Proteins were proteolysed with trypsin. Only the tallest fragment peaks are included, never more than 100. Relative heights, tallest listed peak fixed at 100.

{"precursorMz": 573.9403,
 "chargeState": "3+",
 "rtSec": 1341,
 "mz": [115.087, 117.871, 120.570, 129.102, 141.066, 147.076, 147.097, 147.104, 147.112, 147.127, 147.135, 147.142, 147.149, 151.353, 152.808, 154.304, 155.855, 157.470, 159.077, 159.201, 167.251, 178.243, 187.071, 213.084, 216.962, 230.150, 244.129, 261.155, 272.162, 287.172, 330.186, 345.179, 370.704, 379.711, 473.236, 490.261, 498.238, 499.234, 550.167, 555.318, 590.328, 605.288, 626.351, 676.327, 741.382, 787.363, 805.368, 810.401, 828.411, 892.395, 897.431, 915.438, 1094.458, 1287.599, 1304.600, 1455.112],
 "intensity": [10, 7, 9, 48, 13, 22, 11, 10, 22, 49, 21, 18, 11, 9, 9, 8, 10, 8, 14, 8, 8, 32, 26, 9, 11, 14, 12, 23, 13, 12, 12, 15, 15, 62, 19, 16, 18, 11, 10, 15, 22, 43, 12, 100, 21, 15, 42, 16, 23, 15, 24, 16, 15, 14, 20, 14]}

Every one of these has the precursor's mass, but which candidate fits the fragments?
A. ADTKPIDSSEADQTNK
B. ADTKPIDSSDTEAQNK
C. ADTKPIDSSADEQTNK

A = ADTKPIDSSEADQTNK. Counting the matched b and y ions gives 15 for A, 12 for B and 13 for C.

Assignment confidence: 99%
Fragment assignments: y6 = 676.327, y1-18 = 129.102, y5 = 605.288, y7 = 805.368, b2 = 187.071, b9-18 = 897.431, y2 = 261.155, b8 = 828.411, y1 = 147.112, b7 = 741.382, y12 = 1304.600, y4-17 = 473.236, b9 = 915.438, b8-18 = 810.401, y4 = 490.261, y3-17 = 345.179, y10 = 1094.458, y8 = 892.395, b15^2+ = 787.363, a2 = 159.077, internal-TK = 230.150, b6 = 626.351, y2-17 = 244.129